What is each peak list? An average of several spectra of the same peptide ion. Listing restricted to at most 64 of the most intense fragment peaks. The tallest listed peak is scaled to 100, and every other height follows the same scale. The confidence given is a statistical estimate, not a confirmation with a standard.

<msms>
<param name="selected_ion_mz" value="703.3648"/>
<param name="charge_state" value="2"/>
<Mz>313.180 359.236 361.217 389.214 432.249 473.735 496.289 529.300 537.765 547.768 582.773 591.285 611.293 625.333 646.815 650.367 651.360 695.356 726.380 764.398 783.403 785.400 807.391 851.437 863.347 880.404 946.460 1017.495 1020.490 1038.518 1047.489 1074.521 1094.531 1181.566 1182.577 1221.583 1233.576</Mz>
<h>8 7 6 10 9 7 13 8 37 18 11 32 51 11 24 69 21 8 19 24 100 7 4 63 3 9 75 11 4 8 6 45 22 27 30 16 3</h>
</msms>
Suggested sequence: LAFGAYGTEHAIR
Reliability: 99%
Alternative assignments: none
PTMs: none
Stretches of unproven order: A11-R13
Fragment assignments:
359.24 → y3
496.29 → y4
625.33 → y5
726.38 → y6
783.40 → y7
946.46 → y8
473.74 → y8(2+)
1017.50 → y9
1074.52 → y10
537.77 → y10(2+)
1221.58 → y11
611.29 → y11(2+)
646.82 → y12(2+)
389.21 → b4
1047.49 → b10
361.22 → a4

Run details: The sample analysed here came from Zea mays. Dissociation method: CID.